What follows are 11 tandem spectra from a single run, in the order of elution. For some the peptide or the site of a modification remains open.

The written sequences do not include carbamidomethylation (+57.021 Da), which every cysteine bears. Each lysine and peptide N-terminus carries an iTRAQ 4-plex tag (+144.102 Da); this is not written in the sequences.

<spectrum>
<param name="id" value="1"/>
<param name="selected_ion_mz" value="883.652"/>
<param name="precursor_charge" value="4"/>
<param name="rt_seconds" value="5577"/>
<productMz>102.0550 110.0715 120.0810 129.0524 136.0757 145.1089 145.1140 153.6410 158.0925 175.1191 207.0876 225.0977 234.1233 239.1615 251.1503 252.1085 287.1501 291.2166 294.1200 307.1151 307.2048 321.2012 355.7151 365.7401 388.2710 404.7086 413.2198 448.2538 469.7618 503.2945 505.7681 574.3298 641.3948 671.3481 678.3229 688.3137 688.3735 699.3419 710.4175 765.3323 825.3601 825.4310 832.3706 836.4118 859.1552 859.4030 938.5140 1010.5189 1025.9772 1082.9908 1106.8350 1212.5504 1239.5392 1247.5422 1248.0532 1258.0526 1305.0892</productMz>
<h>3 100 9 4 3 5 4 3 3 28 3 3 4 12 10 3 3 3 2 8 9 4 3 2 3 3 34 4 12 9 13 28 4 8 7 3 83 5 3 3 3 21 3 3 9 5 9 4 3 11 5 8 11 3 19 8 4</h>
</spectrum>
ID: KSHS(+79.97)ANDSEEFFREDDSGADLHNATNLR as its M+1 isotope [probable, 85%]
Mods: phosphorylation on S4
Bonds covered: 8 of 27
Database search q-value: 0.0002
Marked peaks:
- 102.0550: Imm-E
- 110.0715: Imm-H
- 120.0810: Imm-F
- 145.1089: cleaved tag
- 158.0925: y1-17
- 175.1191: y1
- 207.0876: internal-SH-18
- 225.0977: internal-SH
- 251.1503: internal-LH
- 252.1085: internal-HN
- 321.2012: b3^2
- 355.7151: b4-98^2
- 413.2198: y7^2
- 448.2538: b6-98^2
- 469.7618: y8^2
- 503.2945: y4
- 505.7681: b7-98^2
- 574.3298: y5
- 641.3948: b3
- 671.3481: y6-17
- 678.3229: b10-98^2
- 688.3735: y6
- 710.4175: b4-98
- 825.4310: y7
- 938.5140: y8
- 1010.5189: b7-98
- 1082.9908: b16-98^2
- 1239.5392: b19^2
- 1248.0532: b20-98^2

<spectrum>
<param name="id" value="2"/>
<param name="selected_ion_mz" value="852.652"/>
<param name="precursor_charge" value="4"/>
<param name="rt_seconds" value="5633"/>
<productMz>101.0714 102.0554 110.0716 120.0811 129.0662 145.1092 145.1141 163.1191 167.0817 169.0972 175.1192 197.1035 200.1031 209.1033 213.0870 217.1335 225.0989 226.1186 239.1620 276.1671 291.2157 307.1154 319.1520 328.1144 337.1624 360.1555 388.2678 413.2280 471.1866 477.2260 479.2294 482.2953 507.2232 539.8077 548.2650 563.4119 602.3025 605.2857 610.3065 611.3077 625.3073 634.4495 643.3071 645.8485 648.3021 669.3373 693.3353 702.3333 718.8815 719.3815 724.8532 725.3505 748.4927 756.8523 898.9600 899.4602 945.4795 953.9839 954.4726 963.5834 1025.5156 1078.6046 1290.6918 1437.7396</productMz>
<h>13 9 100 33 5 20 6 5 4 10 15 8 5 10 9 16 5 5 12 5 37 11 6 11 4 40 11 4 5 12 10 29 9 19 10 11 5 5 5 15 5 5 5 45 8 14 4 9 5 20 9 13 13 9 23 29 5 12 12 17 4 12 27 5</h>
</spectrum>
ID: M(+15.99)GQAGS(+79.97)TISNSHAQPFDFPDDSQNAKK as its M+1 isotope [possible, 50%]; else M(+15.99)GQAGST(+79.97)ISNSHAQPFDFPDDSQNAKK as its M+1 isotope [unlikely, 15%]; else M(+15.99)GQAGSTIS(+79.97)NSHAQPFDFPDDSQNAKK as its M+1 isotope [unlikely, 10%]; else M(+15.99)GQAGSTISNS(+79.97)HAQPFDFPDDSQNAKK as its M+1 isotope [unlikely, 10%]
Positional isomers that this scan does not fully resolve.
Protein match: Gap junction alpha-1 protein (Gja1, P23242)
Location: 320-346
Taxon: Mus musculus
Marked peaks, taking the likeliest candidate:
- 101.0714: Imm-Q
- 110.0716: Imm-H
- 120.0811: Imm-F
- 129.0662: internal-AG
- 145.1092: cleaved tag
- 197.1035: internal-SH-28
- 200.1031: internal-QA
- 209.1033: internal-HA
- 213.0870: internal-PD
- 225.0989: internal-SH
- 226.1186: internal-QP
- 291.2157: y1
- 328.1144: internal-PDD
- 337.1624: internal-HAQ
- 360.1555: internal-PFD
- 413.2280: b3-64
- 477.2260: b3
- 482.2953: y6^2
- 507.2232: internal-PFDF
- 539.8077: y7^2
- 548.2650: b4
- 563.4119: y2
- 605.2857: b5
- 634.4495: y3
- 645.8485: y9^2
- 719.3815: y10^2
- 748.4927: y4
- 756.8523: b14-98^2
- 898.9600: y13^2
- 899.4602: y13^2+i
- 953.9839: y14-18^2
- 954.4726: y14-17^2
- 963.5834: y6
- 1078.6046: y7
- 1290.6918: y9

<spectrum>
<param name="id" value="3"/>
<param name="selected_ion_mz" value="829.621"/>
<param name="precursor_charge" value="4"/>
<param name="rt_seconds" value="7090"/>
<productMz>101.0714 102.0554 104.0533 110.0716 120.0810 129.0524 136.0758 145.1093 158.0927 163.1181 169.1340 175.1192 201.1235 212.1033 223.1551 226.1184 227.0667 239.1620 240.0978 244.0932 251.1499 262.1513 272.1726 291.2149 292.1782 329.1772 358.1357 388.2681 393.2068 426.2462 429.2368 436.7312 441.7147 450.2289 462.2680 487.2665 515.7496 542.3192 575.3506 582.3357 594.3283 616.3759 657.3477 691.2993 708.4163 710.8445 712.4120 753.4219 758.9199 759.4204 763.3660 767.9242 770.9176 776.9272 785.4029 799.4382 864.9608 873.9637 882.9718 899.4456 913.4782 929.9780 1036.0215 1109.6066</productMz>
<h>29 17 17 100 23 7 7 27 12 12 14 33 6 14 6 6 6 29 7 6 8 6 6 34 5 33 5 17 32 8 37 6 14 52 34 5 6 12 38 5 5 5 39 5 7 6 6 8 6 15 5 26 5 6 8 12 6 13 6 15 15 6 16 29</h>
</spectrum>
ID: FHLDQNMGS(+79.97)SEPDLRSS(+79.97)PVNSHLSLSR as its M+1 isotope [unlikely, 35%]; else FHLDQNMGSS(+79.97)EPDLRSS(+79.97)PVNSHLSLSR as its M+1 isotope [unlikely, 30%]; else FHLDQNMGS(+79.97)SEPDLRS(+79.97)SPVNSHLSLSR as its M+1 isotope [unlikely, 15%]; else FHLDQNMGSS(+79.97)EPDLRS(+79.97)SPVNSHLSLSR as its M+1 isotope [unlikely, 10%]
Positional isomers that this scan does not fully resolve.
Protein match: Protein WWC2 (Wwc2, Q6NXJ0)
Location: 253-279
Taxon: Mus musculus
Marked peaks, taking the likeliest candidate:
- 101.0714: Imm-Q
- 102.0554: Imm-E
- 104.0533: Imm-M
- 110.0716: Imm-H
- 120.0810: Imm-F
- 145.1093: cleaved tag
- 158.0927: y1-17
- 175.1192: y1
- 201.1235: internal-LS
- 223.1551: internal-HL-28
- 244.0932: internal-DQ
- 251.1499: internal-HL
- 262.1513: y2
- 292.1782: b1
- 329.1772: b4^2
- 358.1357: internal-DQN
- 393.2068: b5^2
- 429.2368: b2
- 441.7147: b6-17^2
- 450.2289: b6^2
- 462.2680: y4
- 515.7496: b7^2
- 542.3192: b3
- 575.3506: y5
- 657.3477: b4
- 712.4120: y6
- 767.9242: y14-98^2
- 785.4029: b5
- 799.4382: y7
- 873.9637: y16-98^2
- 899.4456: b6
- 913.4782: y8
- 1109.6066: y10

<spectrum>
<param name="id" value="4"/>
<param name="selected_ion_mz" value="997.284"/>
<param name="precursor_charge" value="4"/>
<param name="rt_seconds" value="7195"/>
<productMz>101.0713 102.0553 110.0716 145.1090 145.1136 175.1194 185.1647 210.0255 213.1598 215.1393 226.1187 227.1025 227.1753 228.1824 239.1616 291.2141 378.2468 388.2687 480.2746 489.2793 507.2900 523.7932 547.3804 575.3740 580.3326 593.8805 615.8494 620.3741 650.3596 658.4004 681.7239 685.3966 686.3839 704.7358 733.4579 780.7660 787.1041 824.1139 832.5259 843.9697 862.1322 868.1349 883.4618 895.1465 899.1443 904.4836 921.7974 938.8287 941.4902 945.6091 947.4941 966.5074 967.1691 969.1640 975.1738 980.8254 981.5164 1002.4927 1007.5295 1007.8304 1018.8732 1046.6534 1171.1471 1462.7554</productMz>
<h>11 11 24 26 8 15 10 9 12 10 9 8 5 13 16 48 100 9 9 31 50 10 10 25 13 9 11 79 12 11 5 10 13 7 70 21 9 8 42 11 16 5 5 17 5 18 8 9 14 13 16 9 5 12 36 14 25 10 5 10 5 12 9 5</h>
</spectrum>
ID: TGKPLEKENQESLRS(+79.97)LDENQETIVLLESK as its M+2 isotope [possible, 45%]; else TGKPLEKENQES(+79.97)LRSLDENQETIVLLESK as its M+2 isotope [unlikely, 35%]
Positional isomers that this scan does not fully resolve.
Marked peaks, taking the likeliest candidate:
- 101.0713: Imm-Q
- 102.0553: Imm-E
- 145.1090: cleaved tag
- 185.1647: internal-IV-28
- 213.1598: internal-IV
- 215.1393: internal-TI
- 227.1753: internal-LL
- 291.2141: y1
- 378.2468: y2
- 489.2793: y3-18
- 507.2900: y3
- 547.3804: a3
- 575.3740: b3
- 593.8805: b7^2
- 620.3741: y4
- 658.4004: b8^2
- 681.7239: b14^3
- 733.4579: y5
- 832.5259: y6
- 843.9697: b11^2
- 945.6091: y7
- 1046.6534: y8

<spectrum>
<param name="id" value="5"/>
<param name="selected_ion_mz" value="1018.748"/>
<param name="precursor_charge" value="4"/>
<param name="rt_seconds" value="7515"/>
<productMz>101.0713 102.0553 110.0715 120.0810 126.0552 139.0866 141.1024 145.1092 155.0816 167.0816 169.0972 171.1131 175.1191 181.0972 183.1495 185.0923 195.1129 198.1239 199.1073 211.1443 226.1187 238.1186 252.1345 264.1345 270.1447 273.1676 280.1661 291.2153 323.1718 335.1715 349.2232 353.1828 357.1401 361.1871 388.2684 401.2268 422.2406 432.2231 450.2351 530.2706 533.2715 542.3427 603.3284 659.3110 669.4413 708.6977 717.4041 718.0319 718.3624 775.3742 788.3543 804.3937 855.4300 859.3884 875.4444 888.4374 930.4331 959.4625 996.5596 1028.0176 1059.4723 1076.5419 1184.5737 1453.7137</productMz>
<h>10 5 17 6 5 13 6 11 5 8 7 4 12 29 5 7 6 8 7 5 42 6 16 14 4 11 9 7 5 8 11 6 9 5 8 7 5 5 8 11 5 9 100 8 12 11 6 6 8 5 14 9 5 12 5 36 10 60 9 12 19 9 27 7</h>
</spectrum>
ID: QQEEEAAEPRPPTPAPLS(+79.97)PPP(+15.99)SAPTAPQPSGDPLMSR as its M+1 isotope [possible, 40%]; else QQEEEAAEPRPPTPAPLS(+79.97)PP(+15.99)PSAPTAPQPSGDPLMSR as its M+1 isotope [possible, 40%]; else QQEEEAAEPRPPTPAPLS(+79.97)P(+15.99)PPSAPTAPQPSGDPLMSR as its M+1 isotope [unlikely, 15%]
Positional isomers that this scan does not fully resolve.
Protein match: Phostensin (Ppp1r18, Q8BQ30)
Location: 395-431
Taxon: Mus musculus
Marked peaks, taking the likeliest candidate:
- 101.0713: Imm-Q
- 102.0553: Imm-E
- 141.1024: internal-PA-28
- 145.1092: cleaved tag
- 167.0816: internal-PS-18
- 169.0972: internal-PA
- 171.1131: internal-PT-28
- 175.1191: y1
- 181.0972: internal-PT-18
- 183.1495: internal-PL-28
- 185.0923: internal-PS
- 195.1129: internal-PP
- 198.1239: internal-PQ-28
- 199.1073: internal-PT
- 211.1443: internal-PL
- 226.1187: internal-PQ
- 252.1345: internal-TPA-18
- 270.1447: internal-TPA
- 273.1676: b1
- 323.1718: internal-PQP
- 357.1401: internal-PSGD
- 401.2268: b2
- 530.2706: b3
- 603.3284: y5
- 659.3110: b4
- 718.3624: y6
- 775.3742: y7
- 788.3543: b5
- 804.3937: b13^2
- 859.3884: b6
- 888.4374: b15^2
- 930.4331: b7
- 959.4625: y9
- 1028.0176: b18-98^2
- 1059.4723: b8
- 1076.5419: b19-98^2
- 1184.5737: y11
- 1453.7137: y14

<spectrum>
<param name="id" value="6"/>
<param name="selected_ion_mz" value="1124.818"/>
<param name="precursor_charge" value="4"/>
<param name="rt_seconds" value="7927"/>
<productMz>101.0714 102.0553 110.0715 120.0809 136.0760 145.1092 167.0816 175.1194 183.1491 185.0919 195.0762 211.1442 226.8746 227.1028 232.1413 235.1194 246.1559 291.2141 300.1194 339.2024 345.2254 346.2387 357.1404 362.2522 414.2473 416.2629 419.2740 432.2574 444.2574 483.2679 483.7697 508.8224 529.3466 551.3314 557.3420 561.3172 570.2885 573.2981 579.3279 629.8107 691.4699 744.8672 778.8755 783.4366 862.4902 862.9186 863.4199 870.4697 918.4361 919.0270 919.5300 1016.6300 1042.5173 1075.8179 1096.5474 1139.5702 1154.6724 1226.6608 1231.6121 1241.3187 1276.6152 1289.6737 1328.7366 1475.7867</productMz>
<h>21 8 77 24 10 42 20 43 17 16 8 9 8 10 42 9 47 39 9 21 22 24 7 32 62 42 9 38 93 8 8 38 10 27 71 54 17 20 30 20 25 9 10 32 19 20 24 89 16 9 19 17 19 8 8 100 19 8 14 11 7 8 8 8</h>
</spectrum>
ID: SISFPEVPRS(+79.97)PKQIPSSPLQQPAS(+79.97)PNHPGDSPLPTEAR as its M+2 isotope [possible, 60%]; else SISFPEVPRS(+79.97)PKQIPSS(+79.97)PLQQPASPNHPGDSPLPTEAR as its M+2 isotope [unlikely, 20%]; else SISFPEVPRS(+79.97)PKQIPS(+79.97)SPLQQPASPNHPGDSPLPTEAR as its M+2 isotope [unlikely, 5%]
Positional isomers that this scan does not fully resolve.
Protein match: Supervillin (Svil, Q8K4L3)
Location: 218-255
Taxon: Mus musculus
Marked peaks, taking the likeliest candidate:
- 101.0714: Imm-Q
- 102.0553: Imm-E
- 110.0715: Imm-H
- 120.0809: Imm-F
- 145.1092: cleaved tag
- 167.0816: internal-PS-18
- 175.1194: y1
- 183.1491: internal-IP-28
- 185.0919: internal-PS
- 211.1442: internal-IP
- 227.1028: internal-PE
- 232.1413: b1
- 235.1194: internal-HP
- 246.1559: y2
- 300.1194: internal-DSP
- 339.2024: internal-QIP
- 345.2254: b2
- 357.1404: internal-PGDS
- 414.2473: b3-18
- 432.2574: b3
- 551.3314: a4
- 561.3172: b4-18
- 570.2885: y11^2
- 573.2981: y5
- 579.3279: b4
- 629.8107: y12-18^2
- 778.8755: y15-98^2
- 783.4366: y7
- 862.4902: b13-98^2
- 862.9186: y17-98^2
- 863.4199: y17-98^2+i
- 870.4697: y8
- 919.0270: b14-98^2
- 919.5300: b14-98^2+i
- 1042.5173: y10
- 1139.5702: y11
- 1226.6608: b10-98
- 1231.6121: y24-98^2

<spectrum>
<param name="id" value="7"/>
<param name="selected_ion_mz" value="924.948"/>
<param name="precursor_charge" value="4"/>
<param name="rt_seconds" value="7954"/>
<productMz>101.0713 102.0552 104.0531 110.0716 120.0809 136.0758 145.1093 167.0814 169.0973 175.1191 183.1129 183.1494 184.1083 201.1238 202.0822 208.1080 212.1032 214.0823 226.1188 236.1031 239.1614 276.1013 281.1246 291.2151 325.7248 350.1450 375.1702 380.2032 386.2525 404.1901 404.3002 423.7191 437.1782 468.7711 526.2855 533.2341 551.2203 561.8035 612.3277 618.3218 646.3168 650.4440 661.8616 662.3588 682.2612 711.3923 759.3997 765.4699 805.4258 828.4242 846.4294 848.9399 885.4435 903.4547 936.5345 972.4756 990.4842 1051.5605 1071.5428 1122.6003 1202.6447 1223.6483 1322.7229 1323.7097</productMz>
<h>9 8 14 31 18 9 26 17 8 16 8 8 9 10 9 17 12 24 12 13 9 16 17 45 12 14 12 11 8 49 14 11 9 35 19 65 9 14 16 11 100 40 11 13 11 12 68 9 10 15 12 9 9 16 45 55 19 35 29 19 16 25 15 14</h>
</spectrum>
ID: GSDELLSGSVLS(+79.97)SPNSNMSGMVVTAN(+0.98)GNDSKK as its M+1 isotope [probable, 90%]
Mods: phosphorylation on S12 and deamidation on N26
Bonds covered: 19 of 31
Protein match: Polypyrimidine tract-binding protein 2 (Ptbp2, Q91Z31)
Location: 15-46
Taxon: Mus musculus
Marked peaks:
- 102.0552: Imm-E
- 104.0531: Imm-M
- 145.1093: cleaved tag
- 183.1129: internal-LS-18
- 184.1083: internal-PN-28
- 201.1238: internal-LS
- 202.0822: internal-NS
- 212.1032: internal-PN
- 276.1013: internal-MSG
- 291.2151: y1
- 325.7248: y3^2
- 375.1702: internal-SGMV
- 404.1901: b3
- 468.7711: y6^2
- 526.2855: y7^2
- 533.2341: b4
- 561.8035: y8^2
- 612.3277: y9^2
- 618.3218: a5
- 646.3168: b5
- 650.4440: y3
- 661.8616: y10^2
- 662.3588: y10^2+i
- 711.3923: y11^2
- 759.3997: b6
- 765.4699: y4
- 805.4258: y13^2
- 828.4242: b7-18
- 846.4294: b7
- 848.9399: y14^2
- 885.4435: b8-18
- 903.4547: b8
- 936.5345: y6
- 972.4756: b9-18
- 990.4842: b9
- 1051.5605: y7
- 1071.5428: b10-18
- 1122.6003: y8
- 1202.6447: b11
- 1223.6483: y9
- 1322.7229: y10

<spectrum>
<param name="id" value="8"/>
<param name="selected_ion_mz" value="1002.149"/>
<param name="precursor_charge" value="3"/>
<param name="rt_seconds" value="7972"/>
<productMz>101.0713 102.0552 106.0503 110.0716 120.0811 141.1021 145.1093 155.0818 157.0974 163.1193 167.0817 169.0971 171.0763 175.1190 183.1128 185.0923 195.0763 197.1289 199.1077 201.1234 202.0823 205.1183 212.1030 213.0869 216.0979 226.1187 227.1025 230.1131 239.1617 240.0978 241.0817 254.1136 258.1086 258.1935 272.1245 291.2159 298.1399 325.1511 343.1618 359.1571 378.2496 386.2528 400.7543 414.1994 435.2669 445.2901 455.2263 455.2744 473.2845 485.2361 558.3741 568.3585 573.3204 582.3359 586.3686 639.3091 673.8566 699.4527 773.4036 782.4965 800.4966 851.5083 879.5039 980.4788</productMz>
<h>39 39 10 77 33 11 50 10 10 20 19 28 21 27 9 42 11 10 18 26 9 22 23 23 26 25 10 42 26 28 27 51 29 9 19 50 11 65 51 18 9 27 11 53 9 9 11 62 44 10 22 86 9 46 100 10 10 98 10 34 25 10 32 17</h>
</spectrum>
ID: LQSLLTS(+79.97)QENSSTTSPARN(+0.98)SLTQEVS as its M+1 isotope [unlikely, 30%]; else LQSLLTS(+79.97)QEN(+0.98)SSTTSPARNSLTQEVS as its M+1 isotope [unlikely, 25%]; else LQSLLTS(+79.97)QENSSTTSPARNSLTQEVS as its M+2 isotope [unlikely, 25%]; else LQSLLTS(+79.97)QENSSTTSPARNSLTQ(+0.98)EVS as its M+1 isotope [unlikely, 10%]
The extra dalton could be deamidation or an isotope peak.
Protein match: Complement component receptor 1-like protein (Cr1l, Q64735)
Location: 458-483
Taxon: Mus musculus
Marked peaks, taking the likeliest candidate:
- 101.0713: Imm-Q
- 102.0552: Imm-E
- 106.0503: y1
- 145.1093: cleaved tag
- 205.1183: y2
- 258.1935: b1
- 359.1571: internal-TQE
- 386.2528: b2
- 445.2901: a3
- 455.2744: b3-18
- 473.2845: b3
- 558.3741: a4
- 568.3585: b4-18
- 586.3686: b4
- 699.4527: b5
- 782.4965: b6-18
- 800.4966: b6

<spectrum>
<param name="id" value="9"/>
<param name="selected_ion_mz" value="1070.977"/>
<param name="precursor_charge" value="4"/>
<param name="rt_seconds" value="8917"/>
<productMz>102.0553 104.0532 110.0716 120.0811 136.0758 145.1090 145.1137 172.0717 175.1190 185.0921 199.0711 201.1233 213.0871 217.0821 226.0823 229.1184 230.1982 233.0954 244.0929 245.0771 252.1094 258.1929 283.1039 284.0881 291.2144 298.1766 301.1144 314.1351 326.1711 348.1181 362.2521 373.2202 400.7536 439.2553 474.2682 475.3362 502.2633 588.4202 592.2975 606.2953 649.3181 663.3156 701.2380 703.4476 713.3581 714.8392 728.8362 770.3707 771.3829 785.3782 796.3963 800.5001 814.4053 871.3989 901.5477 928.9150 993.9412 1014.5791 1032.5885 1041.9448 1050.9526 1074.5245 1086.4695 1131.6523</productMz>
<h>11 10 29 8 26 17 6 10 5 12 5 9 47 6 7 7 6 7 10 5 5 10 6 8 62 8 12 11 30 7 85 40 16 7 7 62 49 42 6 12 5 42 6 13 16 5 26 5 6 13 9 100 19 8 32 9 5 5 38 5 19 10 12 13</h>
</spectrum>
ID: IDEPNTPYHNMIGDDEDAY(+79.97)SDSEGNEVM(+15.99)TPDILAK as its M+1 isotope [possible, 40%]; else IDEPNTPYHNMIGDDEDAYSDS(+79.97)EGNEVM(+15.99)TPDILAK as its M+1 isotope [unlikely, 30%]; else IDEPNTPYHNMIGDDEDAYS(+79.97)DSEGNEVM(+15.99)TPDILAK as its M+1 isotope [unlikely, 25%]
Positional isomers that this scan does not fully resolve.
Marked peaks, taking the likeliest candidate:
- 102.0553: Imm-E
- 104.0532: Imm-M
- 110.0716: Imm-H
- 136.0758: Imm-Y
- 145.1090: cleaved tag
- 172.0717: internal-GN
- 185.0921: internal-PD-28
- 199.0711: internal-SE-18
- 201.1233: internal-EV-28
- 213.0871: internal-PD
- 217.0821: internal-SE
- 226.0823: internal-NE-18
- 229.1184: internal-EV
- 230.1982: a1
- 244.0929: internal-NE
- 245.0771: internal-DE
- 252.1094: internal-HN
- 258.1929: b1
- 283.1039: internal-EGN-18
- 291.2144: y1
- 301.1144: internal-EGN
- 314.1351: internal-TPD
- 326.1711: internal-PDI
- 362.2521: y2
- 373.2202: b2
- 400.7536: y6^2
- 439.2553: internal-PDIL
- 474.2682: a3
- 475.3362: y3
- 502.2633: b3
- 588.4202: y4
- 606.2953: b9^2
- 663.3156: b10^2
- 703.4476: y5
- 713.3581: b5
- 728.8362: b11^2
- 785.3782: b12^2
- 796.3963: b6-18
- 800.5001: y6
- 814.4053: b6
- 871.3989: b14^2
- 901.5477: y7
- 928.9150: b15^2
- 1041.9448: b17-18^2
- 1050.9526: b17^2
- 1074.5245: b8
- 1086.4695: b18^2

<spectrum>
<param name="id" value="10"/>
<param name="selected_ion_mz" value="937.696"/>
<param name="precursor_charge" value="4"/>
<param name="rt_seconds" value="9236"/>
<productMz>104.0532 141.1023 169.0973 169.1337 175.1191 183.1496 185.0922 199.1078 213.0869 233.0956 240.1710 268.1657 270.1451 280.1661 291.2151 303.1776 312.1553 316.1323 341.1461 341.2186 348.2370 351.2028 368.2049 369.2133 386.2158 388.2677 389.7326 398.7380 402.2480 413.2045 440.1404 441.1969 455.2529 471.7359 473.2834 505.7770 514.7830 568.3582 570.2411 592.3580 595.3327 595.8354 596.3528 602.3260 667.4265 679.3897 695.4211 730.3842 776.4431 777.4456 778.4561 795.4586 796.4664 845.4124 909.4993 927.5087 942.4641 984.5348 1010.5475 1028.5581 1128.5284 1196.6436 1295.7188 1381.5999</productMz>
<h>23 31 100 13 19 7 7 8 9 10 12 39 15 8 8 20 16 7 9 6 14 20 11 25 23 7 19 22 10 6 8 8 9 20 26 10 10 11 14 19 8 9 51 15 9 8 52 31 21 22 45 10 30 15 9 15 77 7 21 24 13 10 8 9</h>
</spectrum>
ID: GPSPLVTMT(+79.97)PAVP(+15.99)AVTPVDEESSDGEPDQEAVQR as its M+2 isotope [unlikely, 30%]; else GPSPLVTMT(+79.97)P(+15.99)AVPAVTPVDEESSDGEPDQEAVQR as its M+2 isotope [unlikely, 30%]; else GPSPLVTMT(+79.97)PAVPAVTP(+15.99)VDEESSDGEPDQEAVQR as its M+2 isotope [unlikely, 30%]
Positional isomers that this scan does not fully resolve.
Protein match: Serine/threonine-protein kinase SIK3 (Sik3, Q6P4S6)
Location: 570-603
Taxon: Mus musculus
Marked peaks, taking the likeliest candidate:
- 104.0532: Imm-M
- 141.1023: internal-PA-28
- 169.0973: internal-PA
- 175.1191: y1
- 185.0922: internal-PS
- 199.1078: internal-TP
- 213.0869: internal-PD
- 233.0956: internal-TM
- 268.1657: internal-PAV
- 303.1776: y2
- 312.1553: internal-PVD
- 341.1461: internal-PDQ
- 368.2049: b3-18
- 369.2133: internal-AVTP
- 386.2158: b3
- 402.2480: y3
- 413.2045: internal-TPVD
- 441.1969: internal-PVDE
- 471.7359: y8^2
- 473.2834: y4
- 568.3582: a5
- 570.2411: internal-PVDEE
- 596.3528: b5
- 602.3260: y5
- 667.4265: a6
- 695.4211: b6
- 730.3842: y6
- 778.4561: b7-18
- 796.4664: b7
- 845.4124: y7
- 909.4993: b8-18
- 927.5087: b8
- 942.4641: y8
- 1010.5475: b9-98
- 1128.5284: y10

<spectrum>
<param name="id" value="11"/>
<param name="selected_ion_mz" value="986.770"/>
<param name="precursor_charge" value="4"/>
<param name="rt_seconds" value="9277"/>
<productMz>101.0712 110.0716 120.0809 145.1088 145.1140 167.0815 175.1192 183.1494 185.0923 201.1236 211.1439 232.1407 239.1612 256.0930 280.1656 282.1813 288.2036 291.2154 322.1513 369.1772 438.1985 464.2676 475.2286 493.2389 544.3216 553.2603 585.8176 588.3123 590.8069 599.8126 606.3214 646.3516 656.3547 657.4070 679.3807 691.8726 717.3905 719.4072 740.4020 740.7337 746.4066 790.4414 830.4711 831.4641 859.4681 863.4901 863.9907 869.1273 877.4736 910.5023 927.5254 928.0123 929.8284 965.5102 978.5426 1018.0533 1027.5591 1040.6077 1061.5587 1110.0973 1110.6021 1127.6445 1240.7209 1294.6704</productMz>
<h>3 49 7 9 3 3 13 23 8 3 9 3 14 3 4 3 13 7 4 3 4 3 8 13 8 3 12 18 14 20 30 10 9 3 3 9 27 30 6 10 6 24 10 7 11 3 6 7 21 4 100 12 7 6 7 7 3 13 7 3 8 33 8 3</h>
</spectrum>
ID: SSSSLLASPSHIAAKEPT(+79.97)PSIASDISLPIATQELR as its M+1 isotope [probable, 90%]; else SSSSLLASPSHIAAKEPTPS(+79.97)IASDISLPIATQELR as its M+1 isotope [unlikely, 5%]
Positional isomers that this scan does not fully resolve.
Mods: phosphorylation on T18
Bonds covered: 22 of 34
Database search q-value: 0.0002
Protein match: Extended synaptotagmin-2 (Esyt2, Q3TZZ7)
Location: 660-694
Taxon: Mus musculus
Marked peaks, taking the likeliest candidate:
- 101.0712: Imm-Q
- 110.0716: Imm-H
- 145.1088: cleaved tag
- 167.0815: internal-SP-18
- 175.1192: y1
- 183.1494: internal-LP-28
- 185.0923: internal-SP
- 201.1236: internal-SL
- 211.1439: internal-LP
- 232.1407: b1
- 282.1813: internal-PIA
- 288.2036: y2
- 322.1513: internal-PSH
- 464.2676: y8^2
- 475.2286: b4-18
- 493.2389: b4
- 544.3216: internal-AAKE
- 588.3123: b5-18
- 590.8069: b11-18^2
- 599.8126: b11^2
- 606.3214: b5
- 646.3516: y5
- 656.3547: b12^2
- 691.8726: b13^2
- 717.3905: y6
- 719.4072: b6
- 790.4414: b7
- 830.4711: y7
- 859.4681: b8-18
- 863.4901: b15^2
- 863.9907: b15^2+i
- 877.4736: b8
- 910.5023: y8-17
- 927.5254: y8
- 928.0123: b16^2
- 1018.0533: b18-98^2
- 1040.6077: y9
- 1061.5587: b10
- 1110.0973: b20-98^2
- 1110.6021: y10-17
- 1127.6445: y10
- 1240.7209: y11
- 1294.6704: b23^2

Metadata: This sample is of Mus musculus origin. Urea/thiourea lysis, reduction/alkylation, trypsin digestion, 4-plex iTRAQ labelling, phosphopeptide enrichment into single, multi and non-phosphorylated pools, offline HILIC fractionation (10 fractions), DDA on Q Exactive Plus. Proteins were cut into peptides with trypsin.